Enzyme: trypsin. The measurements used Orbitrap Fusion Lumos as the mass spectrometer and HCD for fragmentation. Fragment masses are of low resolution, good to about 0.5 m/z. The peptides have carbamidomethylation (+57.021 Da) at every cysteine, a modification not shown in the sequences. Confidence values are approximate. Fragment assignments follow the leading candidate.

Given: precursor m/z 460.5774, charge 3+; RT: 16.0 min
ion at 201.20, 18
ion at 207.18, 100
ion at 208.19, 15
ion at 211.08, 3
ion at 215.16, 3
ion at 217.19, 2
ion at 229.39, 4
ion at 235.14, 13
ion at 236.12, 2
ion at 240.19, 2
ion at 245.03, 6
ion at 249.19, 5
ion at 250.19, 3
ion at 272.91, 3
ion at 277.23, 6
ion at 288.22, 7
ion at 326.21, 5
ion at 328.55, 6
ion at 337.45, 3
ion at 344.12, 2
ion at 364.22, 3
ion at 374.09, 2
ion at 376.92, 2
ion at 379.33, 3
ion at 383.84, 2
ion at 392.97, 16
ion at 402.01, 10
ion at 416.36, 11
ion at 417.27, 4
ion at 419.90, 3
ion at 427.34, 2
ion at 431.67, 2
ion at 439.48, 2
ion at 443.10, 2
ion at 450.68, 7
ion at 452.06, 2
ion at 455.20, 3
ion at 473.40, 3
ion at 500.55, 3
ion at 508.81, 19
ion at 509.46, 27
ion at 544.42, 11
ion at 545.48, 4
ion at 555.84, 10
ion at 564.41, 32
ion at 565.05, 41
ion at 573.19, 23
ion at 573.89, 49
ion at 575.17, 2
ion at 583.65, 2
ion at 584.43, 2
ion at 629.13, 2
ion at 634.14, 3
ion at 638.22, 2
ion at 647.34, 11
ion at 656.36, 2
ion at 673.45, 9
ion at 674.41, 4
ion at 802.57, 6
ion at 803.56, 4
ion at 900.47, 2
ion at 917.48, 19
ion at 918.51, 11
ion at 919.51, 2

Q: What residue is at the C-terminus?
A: The residue is arginine (R).

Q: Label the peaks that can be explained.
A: 207.18 a2, 235.14 b2, 288.22 y2, 337.45 y5²⁺, 364.22 b3, 392.97 y6-H2O²⁺, 402.01 y6²⁺, 416.36 y3, 417.27 y3+i, 508.81 y8²⁺, 544.42 y4, 545.48 y4+i, 564.41 y9-H2O²⁺, 573.19 y9²⁺, 647.34 y10²⁺, 673.45 y5, 674.41 y5+i, 802.57 y6, 917.48 y7, 918.51 y7+i

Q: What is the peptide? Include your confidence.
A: SFEVDEEKKLR - 99%

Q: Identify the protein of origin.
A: Small ribosomal subunit protein eS6 (rps-6, Q9NEN6), residues 15 to 25.

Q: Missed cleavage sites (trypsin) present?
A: 2 skipped, after K8 and K9.

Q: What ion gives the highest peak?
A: The m/z 207.18 peak is a2, meaning the first 2 residues (SF), charge 1+, minus CO.

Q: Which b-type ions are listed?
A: b2 and b3.